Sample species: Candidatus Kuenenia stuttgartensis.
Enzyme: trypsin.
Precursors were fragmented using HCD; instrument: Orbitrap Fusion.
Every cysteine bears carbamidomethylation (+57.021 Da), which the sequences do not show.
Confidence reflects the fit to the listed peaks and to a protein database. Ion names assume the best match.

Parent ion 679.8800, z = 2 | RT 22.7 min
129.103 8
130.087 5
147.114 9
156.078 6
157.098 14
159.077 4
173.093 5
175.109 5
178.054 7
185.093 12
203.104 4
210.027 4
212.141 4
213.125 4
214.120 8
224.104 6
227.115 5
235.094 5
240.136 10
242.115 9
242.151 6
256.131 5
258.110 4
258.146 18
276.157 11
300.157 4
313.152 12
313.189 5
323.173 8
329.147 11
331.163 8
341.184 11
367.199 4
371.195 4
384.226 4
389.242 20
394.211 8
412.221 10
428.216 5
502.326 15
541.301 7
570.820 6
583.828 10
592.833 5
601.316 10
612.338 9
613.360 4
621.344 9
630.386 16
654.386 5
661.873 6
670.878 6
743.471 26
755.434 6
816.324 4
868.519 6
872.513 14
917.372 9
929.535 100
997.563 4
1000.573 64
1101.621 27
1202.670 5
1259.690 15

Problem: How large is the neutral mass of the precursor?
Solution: 1357.745 Da; that is (m/z − 1.00728) times 2.

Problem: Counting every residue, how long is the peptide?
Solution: The peptide has 13 residues.

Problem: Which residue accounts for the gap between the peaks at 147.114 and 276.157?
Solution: It works out to 129.043, which fits glutamate (E) (residue mass 129.043).

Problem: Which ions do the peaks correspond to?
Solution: 129.103 a2, 130.087 y1-NH3, 147.114 y1, 157.098 b2, 159.077 internal GT, 173.093 internal TA, 175.109 internal TT-CO, 185.093 internal TT-H2O, 203.104 internal TT, 240.136 b3-H2O, 242.151 internal IQ, 258.110 internal AGE, 258.146 b3, 276.157 y2, 300.157 internal GEI, 331.163 internal GTTA, 341.184 b4-H2O, 371.195 internal EIQ, 389.242 y3, 412.221 b5-H2O, 428.216 internal GEIQ, 502.326 y4, 592.833 y11-H2O^2+, 613.360 y5-NH3, 621.344 y12-H2O^2+, 630.386 y5, 670.878 precursor-H2O^2+, 743.471 y6, 872.513 y7, 929.535 y8, 1000.573 y9, 1101.621 y10, 1202.670 y11, 1259.690 y12

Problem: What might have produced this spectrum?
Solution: VGTTAGEIQILEK [99%]

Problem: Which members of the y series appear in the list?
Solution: y1, y2, y3, y4, y5, y6, y7, y8, y9, y10, y11 and y12.

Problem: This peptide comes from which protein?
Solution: 3-oxoacyl-[acyl-carrier-protein] synthase 2 (fabF, Q1Q2X4, Kuenenia stuttgartiensis), residues 104 to 116.

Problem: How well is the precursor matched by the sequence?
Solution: Referenced to the computed m/z of 679.8799, the error is +0.1 ppm.